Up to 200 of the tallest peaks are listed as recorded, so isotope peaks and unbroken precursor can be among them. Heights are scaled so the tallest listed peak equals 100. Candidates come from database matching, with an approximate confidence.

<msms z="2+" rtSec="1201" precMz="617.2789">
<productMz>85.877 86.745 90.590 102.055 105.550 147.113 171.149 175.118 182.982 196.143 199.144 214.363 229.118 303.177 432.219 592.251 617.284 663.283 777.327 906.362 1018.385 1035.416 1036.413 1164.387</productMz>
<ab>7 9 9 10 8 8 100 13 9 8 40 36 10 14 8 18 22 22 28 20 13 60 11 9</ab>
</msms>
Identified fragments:
102.055,E immonium
171.149,a2
175.118,y1
199.144,b2
229.118,VE internal
303.177,y2
432.219,y3
592.251,y4
663.283,y5
777.327,y6
906.362,y7
1018.385,y8-NH3
1035.416,y8
1036.413,y8 M+1
ID: VVEENAC[Carbamidomethyl]EQR
Posterior probability: 0.99
Runners-up: none
PTMs: carbamidomethylation on C7
Monoisotopic mass: 1232.5456 Da
Error: -1.9 ppm
Share of listed intensity explained: 75%
Backbone bonds with an ion: 8 of 9
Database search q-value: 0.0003
Taxon: Mus musculus

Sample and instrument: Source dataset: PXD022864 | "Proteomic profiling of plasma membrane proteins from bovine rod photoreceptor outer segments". The study covers Bos taurus and Mus musculus. Experimental condition: material: retina serial section; section number: 3. Protein cleavage by trypsin. Instrument used: Q Exactive HF. Fragmentation used: HCD.